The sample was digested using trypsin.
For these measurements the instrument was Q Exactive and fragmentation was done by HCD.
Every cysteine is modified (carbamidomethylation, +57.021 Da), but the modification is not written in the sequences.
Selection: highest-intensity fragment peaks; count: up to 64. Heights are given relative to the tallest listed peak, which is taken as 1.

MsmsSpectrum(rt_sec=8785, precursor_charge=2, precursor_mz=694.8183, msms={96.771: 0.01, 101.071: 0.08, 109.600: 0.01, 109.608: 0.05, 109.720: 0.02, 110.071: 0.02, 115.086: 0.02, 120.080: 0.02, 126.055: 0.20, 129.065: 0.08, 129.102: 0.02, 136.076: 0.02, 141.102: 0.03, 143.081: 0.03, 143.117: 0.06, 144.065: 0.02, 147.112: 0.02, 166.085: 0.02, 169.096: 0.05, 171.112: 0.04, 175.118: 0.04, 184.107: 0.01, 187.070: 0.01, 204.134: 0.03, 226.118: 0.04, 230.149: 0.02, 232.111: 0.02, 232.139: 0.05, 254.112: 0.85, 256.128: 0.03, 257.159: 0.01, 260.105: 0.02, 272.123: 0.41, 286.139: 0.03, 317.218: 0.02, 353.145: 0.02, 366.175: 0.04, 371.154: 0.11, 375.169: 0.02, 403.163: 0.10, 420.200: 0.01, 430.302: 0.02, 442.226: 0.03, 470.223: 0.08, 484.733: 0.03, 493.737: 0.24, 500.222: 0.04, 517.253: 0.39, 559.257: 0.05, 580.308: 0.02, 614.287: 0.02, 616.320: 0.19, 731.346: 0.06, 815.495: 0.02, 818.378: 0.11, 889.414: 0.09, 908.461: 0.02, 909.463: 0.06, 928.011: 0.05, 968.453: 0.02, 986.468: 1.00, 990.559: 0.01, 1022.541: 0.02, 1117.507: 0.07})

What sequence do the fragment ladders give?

The precursor appears at m/z 694.8183 with charge 2+; its neutral mass is 1387.622 Da.

y series read C-terminus first; origin at water plus a proton (19.018):
y1 175.118: +156.100 = R
y2 232.139: +57.021 = G
y4 420.200: +188.061 = a gap consistent with G + M, or S + T
y5 517.253: +97.053 = P
y6 616.320: +99.067 = V
y7 731.346: +115.026 = D
y8 818.378: +87.032 = S
y9 889.414: +71.036 = A
y10 986.468: +97.054 = P
y11 1117.507: +131.039 = M
Spacing between the final y ion and MH+: 271.12 = a gap consistent with D + R

b series, N-terminal residue first, counted from a proton (1.007):
b1 144.065: +143.058 = T with the terminal +42.01
b2 272.123: +128.058 = Q
b3 403.163: +131.040 = M

These singly charged ions give only part of the sequence: [Acetyl]-TQMPASDVP(188.061 Da)GR.

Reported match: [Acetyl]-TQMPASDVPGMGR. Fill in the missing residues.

The gap of 188.061 is GM, calculated 188.062.
Total: 1387.622 Da calculated, 1387.622 Da from the precursor.

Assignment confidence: 99%
Identified fragments:
101.071  imm Q
141.102  internal PA-CO
144.065  b1
169.096  internal PA
175.118  y1
232.111  internal QM-CO
232.139  y2
254.112  b2-H2O
256.128  internal PAS
260.105  internal QM
272.123  b2
366.175  y7²⁺
371.154  internal PASD
375.169  a3
403.163  b3
420.200  y4
470.223  internal PASDV
484.733  y10-H2O²⁺
493.737  y10²⁺
517.253  y5
559.257  y11²⁺
614.287  y12-H2O²⁺
616.320  y6
731.346  y7
818.378  y8
889.414  y9
968.453  y10-H2O
986.468  y10
1117.507  y11